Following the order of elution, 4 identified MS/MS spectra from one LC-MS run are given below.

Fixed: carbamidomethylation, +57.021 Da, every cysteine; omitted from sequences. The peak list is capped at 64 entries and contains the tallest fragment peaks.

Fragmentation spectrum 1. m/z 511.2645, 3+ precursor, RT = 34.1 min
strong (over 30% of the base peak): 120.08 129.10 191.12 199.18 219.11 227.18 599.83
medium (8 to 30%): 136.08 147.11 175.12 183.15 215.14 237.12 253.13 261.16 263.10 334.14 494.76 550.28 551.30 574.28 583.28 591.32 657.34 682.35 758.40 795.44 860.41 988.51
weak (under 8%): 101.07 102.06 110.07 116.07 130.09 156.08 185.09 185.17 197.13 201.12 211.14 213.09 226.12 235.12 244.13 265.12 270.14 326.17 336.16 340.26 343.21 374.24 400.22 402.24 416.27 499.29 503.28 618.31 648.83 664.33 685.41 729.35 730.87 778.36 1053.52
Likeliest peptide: AFDPLKNQDEINK - secure, 99%
Peak annotations: immonium Q = 101.07; immonium E = 102.06; immonium F = 120.08; y1-H2O+ = 129.10; y1-NH3+ = 130.09; y1+ = 147.11; internal PL-CO = 183.15; internal DP-CO = 185.09; a2+ = 191.12; internal PL = 211.14; internal DP = 213.09; b2+ = 219.11; y2-NH3+ = 244.13; y2+ = 261.16; internal FD = 263.10; internal DPL = 326.17; b3+ = 334.14; y3+ = 374.24; y10+++ = 400.22; y8++ = 494.76; y4+ = 503.28; y9++ = 551.30; y10-NH3++ = 591.32; y10++ = 599.83; y5+ = 618.31; y11-NH3++ = 648.83; y11++ = 657.34; y6-NH3+ = 729.35; y12++ = 730.87; y7+ = 860.41; y8+ = 988.51

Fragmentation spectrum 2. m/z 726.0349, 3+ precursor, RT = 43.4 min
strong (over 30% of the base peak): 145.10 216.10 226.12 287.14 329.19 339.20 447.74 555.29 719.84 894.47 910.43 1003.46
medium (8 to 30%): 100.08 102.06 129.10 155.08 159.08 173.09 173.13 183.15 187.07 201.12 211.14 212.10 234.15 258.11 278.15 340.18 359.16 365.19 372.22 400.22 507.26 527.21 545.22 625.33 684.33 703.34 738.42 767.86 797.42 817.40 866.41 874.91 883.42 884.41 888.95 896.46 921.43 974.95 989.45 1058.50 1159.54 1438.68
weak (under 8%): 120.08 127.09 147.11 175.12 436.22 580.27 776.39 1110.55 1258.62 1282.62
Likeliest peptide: SQALPQLPGSSSEPLEPEPGR - secure, 99%
Peak annotations: immonium E = 102.06; internal PG-CO = 127.09; internal PG = 155.08; y1+ = 175.12; internal LP-CO = 183.15; internal LP = 211.14; b2+ = 216.10; internal PQ = 226.12; y5++ = 278.15; b3+ = 287.14; y3+ = 329.19; internal LPQ = 339.20; internal EPL = 340.18; a4+ = 372.22; b4+ = 400.22; y8++ = 447.74; y5+ = 555.29; b6+ = 625.33; y6+ = 684.33; y14++ = 719.84; b7+ = 738.42; y15++ = 776.39; y7+ = 797.42; y17++ = 888.95; y8+ = 894.47; y10+ = 1110.55; b13+ = 1282.62; y14+ = 1438.68
Apparently also in the isolation window: ATGEADVEFVTHEDAVAAMSK, 3+, precursor 726.67. Ions: y1+ = 147.11; b2+ = 173.09; y2+ = 234.15; b4+ = 359.16; y3+ = 365.19; y4+ = 436.22; y5+ = 507.26; b6+ = 545.22; y9+ = 921.43; y10+ = 1058.50; y11+ = 1159.54; y12+ = 1258.62

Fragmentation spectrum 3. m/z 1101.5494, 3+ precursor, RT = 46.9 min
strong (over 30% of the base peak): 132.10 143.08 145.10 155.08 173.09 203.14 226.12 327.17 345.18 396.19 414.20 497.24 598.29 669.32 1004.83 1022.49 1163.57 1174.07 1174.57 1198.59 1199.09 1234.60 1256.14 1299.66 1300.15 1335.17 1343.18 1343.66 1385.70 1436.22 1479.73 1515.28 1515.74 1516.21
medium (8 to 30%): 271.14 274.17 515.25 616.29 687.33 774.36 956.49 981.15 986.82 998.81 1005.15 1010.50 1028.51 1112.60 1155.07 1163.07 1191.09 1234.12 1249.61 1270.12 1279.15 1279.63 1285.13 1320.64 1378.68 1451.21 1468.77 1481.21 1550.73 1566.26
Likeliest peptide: ATATSTTASPLRDGFGGQDGGELRPLQSEGAAAL - secure, 99%
Peak annotations: y1+ = 132.10; internal AA = 143.08; a2+ = 145.10; b2-H2O+ = 155.08; b2+ = 173.09; y2+ = 203.14; b3-H2O+ = 226.12; internal GAAA = 271.14; y3+ = 274.17; b4-H2O+ = 327.17; b4+ = 345.18; b5-H2O+ = 414.20; b6-H2O+ = 515.25; b7-H2O+ = 616.29; b8-H2O+ = 687.33; b9-H2O+ = 774.36; y10+ = 956.49; y11+ = 1112.60; b24++ = 1174.07; b24++ isotope = 1174.57; y24-H2O++ = 1198.59; y24-NH3++ = 1199.09; y25++ = 1256.14; b26-H2O++ = 1270.12; b26++ = 1279.15; y26++ = 1299.66; y27++ = 1335.17; b27++ = 1343.18; y28++ = 1385.70; y29++ = 1436.22; b29++ = 1451.21; y15+ = 1468.77; b30++ = 1479.73; b32++ = 1550.73

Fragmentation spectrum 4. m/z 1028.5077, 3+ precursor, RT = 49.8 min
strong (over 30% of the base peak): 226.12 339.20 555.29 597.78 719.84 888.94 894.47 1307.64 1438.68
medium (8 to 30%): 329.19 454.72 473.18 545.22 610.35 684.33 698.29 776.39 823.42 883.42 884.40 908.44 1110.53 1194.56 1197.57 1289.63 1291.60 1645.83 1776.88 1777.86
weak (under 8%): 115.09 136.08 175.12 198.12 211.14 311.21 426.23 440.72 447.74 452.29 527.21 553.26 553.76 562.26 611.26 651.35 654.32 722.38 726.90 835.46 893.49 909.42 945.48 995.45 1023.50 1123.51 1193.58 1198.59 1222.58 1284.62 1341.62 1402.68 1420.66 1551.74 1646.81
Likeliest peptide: SPCQPQPLSQALPQLPGSSSEPLEPEPGR - secure, 98%
Peak annotations: y1+ = 175.12; internal QP-CO = 198.12; internal PL = 211.14; internal QP = 226.12; y3+ = 329.19; internal QPL = 339.20; internal QPLS = 426.23; y8++ = 447.74; internal LPQL = 452.29; b4+ = 473.18; internal PGSSSE = 545.22; y5+ = 555.29; internal PLSQAL = 610.35; internal PCQPQ = 611.26; internal PQPLSQ = 651.35; y6+ = 684.33; b6+ = 698.29; y14++ = 719.84; y15++ = 776.39; y17++ = 888.94; y8+ = 894.47; b8+ = 908.44; y18++ = 945.48; b9+ = 995.45; y9+ = 1023.50; y10+ = 1110.53; b10+ = 1123.51; b11+ = 1194.56; y11+ = 1197.57; y12+ = 1284.62; b12-H2O+ = 1289.63; b12+ = 1307.64; y13+ = 1341.62; y14-H2O+ = 1420.66; y14+ = 1438.68; y15+ = 1551.74; b15+ = 1645.83; y17+ = 1776.88

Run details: Species: Homo sapiens. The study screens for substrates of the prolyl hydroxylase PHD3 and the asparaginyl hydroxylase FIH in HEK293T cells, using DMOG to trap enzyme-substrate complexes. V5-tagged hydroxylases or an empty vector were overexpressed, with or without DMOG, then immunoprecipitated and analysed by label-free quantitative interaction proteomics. Recorded for this sample: strain: HEK293T; medium: DMEM with 10% fetal calf serum and 2 mM glutamine; method: Q Exactive, HCD, label-free. The fragments were produced by HCD.